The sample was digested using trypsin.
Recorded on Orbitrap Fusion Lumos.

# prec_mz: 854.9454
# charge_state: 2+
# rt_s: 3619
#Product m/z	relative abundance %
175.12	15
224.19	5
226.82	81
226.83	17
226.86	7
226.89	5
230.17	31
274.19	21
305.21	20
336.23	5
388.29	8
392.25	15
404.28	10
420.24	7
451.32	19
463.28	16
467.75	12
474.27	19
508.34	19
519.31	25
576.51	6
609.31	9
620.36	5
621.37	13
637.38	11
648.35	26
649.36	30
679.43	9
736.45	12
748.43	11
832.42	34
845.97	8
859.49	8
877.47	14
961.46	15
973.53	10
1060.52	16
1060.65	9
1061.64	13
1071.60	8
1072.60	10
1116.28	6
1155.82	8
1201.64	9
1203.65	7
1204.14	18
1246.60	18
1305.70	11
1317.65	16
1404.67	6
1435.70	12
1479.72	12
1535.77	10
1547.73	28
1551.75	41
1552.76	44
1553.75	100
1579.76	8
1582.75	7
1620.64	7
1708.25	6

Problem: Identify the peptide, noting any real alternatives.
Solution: [+304.2071]-SAWVEGATEAEVR - 0.99

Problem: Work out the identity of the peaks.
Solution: y1 (175.12) | y2 (274.19) | tag ion (305.21) | b1 (392.25) | b2 (463.28) | y4 (474.27) | a3 (621.37) | b3 (649.36) | b4 (748.43) | y8 (832.42) | b5 (877.47) | y9 (961.46) | y10 (1060.52) | y11 (1246.60) | y12 (1317.65) | b11 (1435.70)
Probable co-eluting peptide: [+304.2071]-VDEPLNVEGK[+304.2071], 2+, precursor 854.49. Ions: y1 (451.32) | y2 (508.34) | b2 (519.31) | y3 (637.38) | b3 (648.35) | y4 (736.45) | b7 (1071.60)